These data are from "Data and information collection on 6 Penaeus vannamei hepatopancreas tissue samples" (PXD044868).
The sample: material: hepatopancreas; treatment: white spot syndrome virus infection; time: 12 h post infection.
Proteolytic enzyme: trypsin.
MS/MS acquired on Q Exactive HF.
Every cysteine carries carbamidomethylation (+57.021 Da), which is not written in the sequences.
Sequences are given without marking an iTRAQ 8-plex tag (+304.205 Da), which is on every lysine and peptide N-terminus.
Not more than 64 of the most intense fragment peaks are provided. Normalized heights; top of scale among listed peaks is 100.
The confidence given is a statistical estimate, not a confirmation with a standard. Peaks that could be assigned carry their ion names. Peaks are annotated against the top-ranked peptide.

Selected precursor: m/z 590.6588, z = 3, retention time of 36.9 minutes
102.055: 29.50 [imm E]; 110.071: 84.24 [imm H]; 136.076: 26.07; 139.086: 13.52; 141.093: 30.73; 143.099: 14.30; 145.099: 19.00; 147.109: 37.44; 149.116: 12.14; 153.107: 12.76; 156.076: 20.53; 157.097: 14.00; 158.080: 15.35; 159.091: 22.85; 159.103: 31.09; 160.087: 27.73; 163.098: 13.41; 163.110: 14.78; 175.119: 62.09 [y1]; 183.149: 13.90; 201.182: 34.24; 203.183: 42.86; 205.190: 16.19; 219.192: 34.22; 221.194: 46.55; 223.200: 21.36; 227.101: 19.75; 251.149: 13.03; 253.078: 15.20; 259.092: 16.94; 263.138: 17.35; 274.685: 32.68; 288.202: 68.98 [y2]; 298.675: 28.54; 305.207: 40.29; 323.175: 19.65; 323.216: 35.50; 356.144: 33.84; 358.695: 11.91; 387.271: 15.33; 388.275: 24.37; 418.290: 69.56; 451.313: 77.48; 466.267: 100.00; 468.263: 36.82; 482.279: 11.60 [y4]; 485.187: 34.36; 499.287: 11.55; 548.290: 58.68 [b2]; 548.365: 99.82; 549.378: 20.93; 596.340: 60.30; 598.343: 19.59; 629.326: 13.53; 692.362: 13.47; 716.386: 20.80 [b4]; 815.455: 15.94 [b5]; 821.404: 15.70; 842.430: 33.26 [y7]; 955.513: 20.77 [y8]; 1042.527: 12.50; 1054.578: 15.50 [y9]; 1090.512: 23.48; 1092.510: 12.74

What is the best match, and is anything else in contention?
1. ENPAVISCLHGLR [99%]

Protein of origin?
Putative nose resistant to fluoxetine protein 6-like (C7M84_001384, A0A3R7MDS0), residues 36 to 48.

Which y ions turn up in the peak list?
y1, y2, y4, y7, y8 and y9.

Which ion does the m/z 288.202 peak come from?
m/z: 288.202 | Ion: y2 | Description: the last 2 residues (LR), charge 1+